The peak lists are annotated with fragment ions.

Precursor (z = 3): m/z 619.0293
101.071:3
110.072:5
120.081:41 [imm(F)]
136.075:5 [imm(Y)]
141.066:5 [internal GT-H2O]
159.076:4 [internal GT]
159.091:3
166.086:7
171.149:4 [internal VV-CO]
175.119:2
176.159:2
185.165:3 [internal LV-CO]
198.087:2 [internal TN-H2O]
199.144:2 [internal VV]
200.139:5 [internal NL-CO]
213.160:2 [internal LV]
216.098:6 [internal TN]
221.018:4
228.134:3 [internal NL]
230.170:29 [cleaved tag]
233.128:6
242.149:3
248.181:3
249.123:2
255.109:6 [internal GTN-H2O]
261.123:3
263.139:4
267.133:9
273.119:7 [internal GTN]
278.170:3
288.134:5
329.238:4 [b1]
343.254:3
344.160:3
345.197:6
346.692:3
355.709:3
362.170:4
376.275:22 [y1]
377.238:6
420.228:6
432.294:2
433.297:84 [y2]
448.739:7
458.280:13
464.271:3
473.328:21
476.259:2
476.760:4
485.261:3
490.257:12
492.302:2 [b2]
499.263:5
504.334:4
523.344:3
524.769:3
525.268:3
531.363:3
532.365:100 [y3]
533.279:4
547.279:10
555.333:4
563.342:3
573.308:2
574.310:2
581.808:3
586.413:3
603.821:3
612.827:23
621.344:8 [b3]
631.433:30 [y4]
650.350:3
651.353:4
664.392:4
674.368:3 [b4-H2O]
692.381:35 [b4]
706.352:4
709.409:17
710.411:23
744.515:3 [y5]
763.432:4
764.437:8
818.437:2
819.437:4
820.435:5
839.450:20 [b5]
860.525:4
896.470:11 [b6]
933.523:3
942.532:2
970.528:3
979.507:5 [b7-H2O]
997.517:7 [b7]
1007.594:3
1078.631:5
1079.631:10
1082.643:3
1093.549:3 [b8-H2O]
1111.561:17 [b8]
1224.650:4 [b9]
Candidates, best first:
1. [TMT6plex]-VYEAFGTNLVVGK[TMT6plex], probability 0.99
Explained intensity: 58%
Measured neutral mass: 1854.066 Da

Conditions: The biological source of the sample is Oceanidesulfovibrio marinus. Sample details: run type: fraction series; strain: CS1; material: cells. Digestion was done with trypsin. MS instrument: Q Exactive Plus | fragmentation: HCD.